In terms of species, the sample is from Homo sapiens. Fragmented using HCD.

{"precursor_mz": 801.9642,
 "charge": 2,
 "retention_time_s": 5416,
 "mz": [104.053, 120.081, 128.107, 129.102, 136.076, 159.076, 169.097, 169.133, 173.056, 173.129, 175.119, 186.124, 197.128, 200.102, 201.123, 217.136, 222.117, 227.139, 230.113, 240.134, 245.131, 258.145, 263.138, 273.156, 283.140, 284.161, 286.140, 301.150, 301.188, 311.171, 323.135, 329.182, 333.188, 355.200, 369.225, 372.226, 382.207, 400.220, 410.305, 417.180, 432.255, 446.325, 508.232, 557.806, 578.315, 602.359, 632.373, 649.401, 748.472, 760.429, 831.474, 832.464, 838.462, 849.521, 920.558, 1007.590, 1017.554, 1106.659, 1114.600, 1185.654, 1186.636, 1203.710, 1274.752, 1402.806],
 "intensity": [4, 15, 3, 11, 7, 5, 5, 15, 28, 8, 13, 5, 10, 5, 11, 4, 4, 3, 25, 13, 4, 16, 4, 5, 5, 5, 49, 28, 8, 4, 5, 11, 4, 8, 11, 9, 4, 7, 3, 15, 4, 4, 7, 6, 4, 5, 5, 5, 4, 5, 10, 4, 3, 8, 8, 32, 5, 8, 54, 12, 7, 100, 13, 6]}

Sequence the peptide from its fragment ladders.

The precursor ion at m/z 801.9642 carries charge 2+, so its neutral mass is 1601.914 Da.

y ions, from the C-terminus, starting at water plus a proton (19.018):
y1 175.119: +156.101 = R
y ion 649.401: +474.282 = an unassigned stretch
y ion 748.472: +99.071 = V
y ion 849.521: +101.049 = T
y ion 920.558: +71.037 = A
y ion 1007.590: +87.032 = S
y ion 1106.659: +99.069 = V
y ion 1203.710: +97.051 = P
y ion 1274.752: +71.042 = A
y ion 1402.806: +128.054 = a gap that may be Q, or A + G (this step gives no order)
Last y ion to MH+: 200.12 = a gap that may be L/I + S, or T + V (this step gives no order)

With a proton (1.007) as the starting point, the b ladder from the N-terminus reads:
b2 201.123: +200.116 = a gap that may be L/I + S, or T + V (this step gives no order)
b3 258.145: +57.022 = G
b4 329.182: +71.037 = A
b5 400.220: +71.038 = A

Sequence with mass gaps: <200.116>GAAPVSATV<474.282>R.

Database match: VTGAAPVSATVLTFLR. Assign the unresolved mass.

VT weighs 200.116, for the gap of 200.116.
LTFL weighs 474.284, for the gap of 474.282.
Total: 1601.914 Da calculated, 1601.914 Da from the precursor.

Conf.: 99%
Identified fragments:
| m/z | ion |
|---|---|
| 175.119 | y1 |
| 649.401 | y5 |
| 748.472 | y6 |
| 849.521 | y7 |
| 920.558 | y8 |
| 1007.590 | y9 |
| 1106.659 | y10 |
| 1203.710 | y11 |
| 602.359 | y11++ |
| 1274.752 | y12 |
| 1402.806 | y14 |
| 201.123 | b2 |
| 258.145 | b3 |
| 329.182 | b4 |
| 400.220 | b5 |
| 632.373 | y5-NH3 |
| 240.134 | b3-H2O |
| 311.171 | b4-H2O |
| 382.207 | b5-H2O |
| 173.129 | a2 |
| 301.188 | a4 |
| 372.226 | a5 |
| 159.076 | internal TG |
| 169.097 | internal AP |
| 169.133 | internal PV-CO |
| 197.128 | internal PV |
| 200.102 | internal GAA |
| 230.113 | internal TGA |
| 284.161 | internal PVS |
| 301.150 | internal TGAA |
| 355.200 | internal APVS |
| 120.081 | imm(F) |